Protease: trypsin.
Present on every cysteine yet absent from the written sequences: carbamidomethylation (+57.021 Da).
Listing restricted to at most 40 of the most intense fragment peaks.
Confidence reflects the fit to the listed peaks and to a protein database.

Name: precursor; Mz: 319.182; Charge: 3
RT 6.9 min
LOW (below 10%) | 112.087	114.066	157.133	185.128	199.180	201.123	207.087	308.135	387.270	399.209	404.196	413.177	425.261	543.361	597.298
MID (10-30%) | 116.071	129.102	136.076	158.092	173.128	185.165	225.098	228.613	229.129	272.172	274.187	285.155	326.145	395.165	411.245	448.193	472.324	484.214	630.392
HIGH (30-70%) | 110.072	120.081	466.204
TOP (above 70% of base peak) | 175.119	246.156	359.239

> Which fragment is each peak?
m/z 175.119: y_1
m/z 246.156: y_2
m/z 359.239: y_3
m/z 472.324: y_4
m/z 543.361: y_5
m/z 630.392: y_6
m/z 326.145: b_3
m/z 413.177: b_4
m/z 484.214: b_5
m/z 597.298: b_6
m/z 158.092: y_1-NH3
m/z 229.129: y_2-NH3
m/z 308.135: b_3-H2O
m/z 395.165: b_4-H2O
m/z 466.204: b_5-H2O
m/z 157.133: int. AI-CO
m/z 185.128: int. AI
m/z 207.087: int. SH-H2O
m/z 225.098: int. SH
m/z 110.072: Imm-H
m/z 112.087: Imm-R-NH3

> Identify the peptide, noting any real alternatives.
TSHSAIIAR
How sure: 0.99

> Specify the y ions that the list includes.
y1, y2, y3, y4, y5 and y6.

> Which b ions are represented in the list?
b3, b4, b5 and b6.